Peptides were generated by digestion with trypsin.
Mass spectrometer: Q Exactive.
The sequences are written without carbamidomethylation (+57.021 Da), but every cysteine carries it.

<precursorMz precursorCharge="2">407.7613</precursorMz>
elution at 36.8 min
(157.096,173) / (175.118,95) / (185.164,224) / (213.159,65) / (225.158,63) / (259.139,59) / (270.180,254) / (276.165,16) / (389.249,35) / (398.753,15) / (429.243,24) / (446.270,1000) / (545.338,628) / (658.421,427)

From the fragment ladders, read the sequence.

Since the precursor at m/z 407.7613 has charge 2+, its neutral mass is 813.508 Da.

The y series is read from the C-terminus and starts from water plus a proton (19.018):
y1 175.118: +156.100 = R
y2 276.165: +101.047 = T
y3 389.249: +113.084 = L/I
y4 446.270: +57.021 = G
y5 545.338: +99.068 = V
y6 658.421: +113.083 = L/I
From the last y ion to the whole peptide (MH+): 156.09 = possibly R, or G + V (order not shown)

The b ladder begins at 1.007 (a proton) and is read from the N-terminus:
b(n) 157.096: +156.089 = possibly R, or G + V (order not shown)
b(n) 270.180: +113.084 = L/I

Putting the steps together: [156.089]LVGLTR. This is not a full sequence. L stands for leucine or isoleucine, which have the same mass.

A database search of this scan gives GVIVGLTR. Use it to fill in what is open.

- GV: calculated 156.090, observed 156.089
Total: 813.507 Da calculated, 813.508 Da from the precursor.

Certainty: very strong
Ion assignments:
| m/z | ion |
|---|---|
| 175.12 | y1 |
| 276.17 | y2 |
| 389.25 | y3 |
| 446.27 | y4 |
| 545.34 | y5 |
| 658.42 | y6 |
| 157.10 | b2 |
| 270.18 | b3 |
| 259.14 | y2-NH3 |
| 429.24 | y4-NH3 |
| 398.75 | precursor-H2O²⁺ |
| 185.16 | internal VI-CO |
| 213.16 | internal VI |